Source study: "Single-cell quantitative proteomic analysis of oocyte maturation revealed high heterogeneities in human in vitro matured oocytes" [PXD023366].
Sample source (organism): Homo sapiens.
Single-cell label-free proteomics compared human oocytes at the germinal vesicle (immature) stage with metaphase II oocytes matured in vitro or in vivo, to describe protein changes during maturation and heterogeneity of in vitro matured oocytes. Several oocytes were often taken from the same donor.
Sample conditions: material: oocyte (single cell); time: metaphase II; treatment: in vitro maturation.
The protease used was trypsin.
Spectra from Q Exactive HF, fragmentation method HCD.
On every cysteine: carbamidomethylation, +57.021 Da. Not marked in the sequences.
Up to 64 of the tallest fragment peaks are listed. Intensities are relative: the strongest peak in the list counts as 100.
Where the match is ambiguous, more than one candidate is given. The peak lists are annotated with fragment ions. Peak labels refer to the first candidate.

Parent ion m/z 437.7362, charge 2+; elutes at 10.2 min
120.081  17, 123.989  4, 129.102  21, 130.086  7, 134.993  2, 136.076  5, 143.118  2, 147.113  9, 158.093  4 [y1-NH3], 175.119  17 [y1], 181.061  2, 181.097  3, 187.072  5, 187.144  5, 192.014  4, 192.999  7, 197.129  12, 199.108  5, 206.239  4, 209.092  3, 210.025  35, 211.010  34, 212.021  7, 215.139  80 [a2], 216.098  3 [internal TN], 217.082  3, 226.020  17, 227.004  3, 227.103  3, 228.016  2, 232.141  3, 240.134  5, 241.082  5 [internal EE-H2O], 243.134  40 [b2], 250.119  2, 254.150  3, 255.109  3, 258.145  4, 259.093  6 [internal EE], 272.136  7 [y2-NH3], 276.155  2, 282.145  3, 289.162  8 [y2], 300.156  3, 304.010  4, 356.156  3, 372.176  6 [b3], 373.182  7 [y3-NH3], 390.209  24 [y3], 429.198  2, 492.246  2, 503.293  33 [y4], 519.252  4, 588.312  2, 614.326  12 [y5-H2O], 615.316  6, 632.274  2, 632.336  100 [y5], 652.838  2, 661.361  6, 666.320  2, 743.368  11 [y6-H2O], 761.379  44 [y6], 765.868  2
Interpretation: LEELTNR
Estimated confidence: confident
PTMs: none
Molecular formula: C36H63N11O14
Intensity explained: 59%
Bonds covered: 6 of 6
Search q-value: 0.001
Precursor neutral mass: 873.458 Da